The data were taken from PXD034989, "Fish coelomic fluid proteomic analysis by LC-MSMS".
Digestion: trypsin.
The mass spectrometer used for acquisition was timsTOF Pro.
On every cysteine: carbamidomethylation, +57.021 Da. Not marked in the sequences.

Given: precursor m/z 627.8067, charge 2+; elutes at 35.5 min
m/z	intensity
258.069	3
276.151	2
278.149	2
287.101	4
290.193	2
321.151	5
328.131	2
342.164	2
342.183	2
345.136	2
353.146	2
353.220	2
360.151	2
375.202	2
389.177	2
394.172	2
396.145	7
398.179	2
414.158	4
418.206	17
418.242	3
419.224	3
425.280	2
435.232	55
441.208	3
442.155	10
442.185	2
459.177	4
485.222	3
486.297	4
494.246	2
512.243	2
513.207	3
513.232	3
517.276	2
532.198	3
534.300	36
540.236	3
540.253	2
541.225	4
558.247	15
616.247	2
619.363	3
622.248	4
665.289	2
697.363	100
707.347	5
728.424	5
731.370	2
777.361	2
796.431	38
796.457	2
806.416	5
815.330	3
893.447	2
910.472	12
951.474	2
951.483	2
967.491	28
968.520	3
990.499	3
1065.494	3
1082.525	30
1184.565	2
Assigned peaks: 435.232 = y3 | 534.300 = y4 | 697.363 = y5 | 796.431 = y6 | 910.472 = y7 | 967.491 = y8 | 1082.525 = y9 | 345.136 = b4 | 459.177 = b5 | 558.247 = b6 | 321.151 = y2-NH3 | 418.206 = y3-NH3 | 517.276 = y4-NH3 | 893.447 = y7-NH3 | 1065.494 = y9-NH3 | 442.155 = b5-NH3 | 540.236 = b6-H2O | 541.225 = b6-NH3
Best hit: ATDGNVYVPYR
Posterior probability: 0.99
Next best: none
PTMs: none | Chemical formula: C56H83N15O18 | Calculated mass: 1253.6041 Da | Mass error: -4.1 ppm | Share of listed intensity explained: 74% | Order taken from the database: A1-T2, P9-R11